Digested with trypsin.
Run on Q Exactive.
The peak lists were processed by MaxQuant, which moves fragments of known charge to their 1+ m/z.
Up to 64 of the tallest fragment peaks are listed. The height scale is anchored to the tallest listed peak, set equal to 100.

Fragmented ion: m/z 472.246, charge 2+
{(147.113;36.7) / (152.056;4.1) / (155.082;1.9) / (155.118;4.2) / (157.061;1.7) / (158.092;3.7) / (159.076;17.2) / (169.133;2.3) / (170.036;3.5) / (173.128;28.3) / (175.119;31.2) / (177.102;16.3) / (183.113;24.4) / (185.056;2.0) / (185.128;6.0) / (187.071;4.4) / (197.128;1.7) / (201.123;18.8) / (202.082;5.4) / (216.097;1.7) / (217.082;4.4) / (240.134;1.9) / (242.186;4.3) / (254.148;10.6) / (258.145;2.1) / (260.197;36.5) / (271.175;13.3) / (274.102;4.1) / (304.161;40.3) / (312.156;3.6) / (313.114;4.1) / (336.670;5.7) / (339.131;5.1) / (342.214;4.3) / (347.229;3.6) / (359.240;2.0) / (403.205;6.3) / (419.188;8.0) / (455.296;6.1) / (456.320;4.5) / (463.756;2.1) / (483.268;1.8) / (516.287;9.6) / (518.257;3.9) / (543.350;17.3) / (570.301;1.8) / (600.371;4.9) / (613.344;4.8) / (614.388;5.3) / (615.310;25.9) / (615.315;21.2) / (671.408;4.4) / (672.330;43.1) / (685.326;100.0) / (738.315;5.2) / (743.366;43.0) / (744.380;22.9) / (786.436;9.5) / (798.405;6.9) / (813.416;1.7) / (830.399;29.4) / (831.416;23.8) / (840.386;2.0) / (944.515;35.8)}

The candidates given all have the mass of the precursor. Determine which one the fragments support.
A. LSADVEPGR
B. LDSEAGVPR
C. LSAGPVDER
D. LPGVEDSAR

Final answer: C, LSAGPVDER. Matched b and y ions stand at 7 for A, 3 for B, 10 for C and 2 for D.

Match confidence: 99%
Labelled peaks: 175.119: y1, 304.161: y2, 419.188: y3, 518.257: y4, 615.310: y5, 672.330: y6, 336.670: y6^2, 743.366: y7, 830.399: y8, 201.123: b2, 158.092: y1-17, 183.113: b2-18, 254.148: b3-18, 173.128: a2, 216.097: internal SAG, 312.156: internal PVD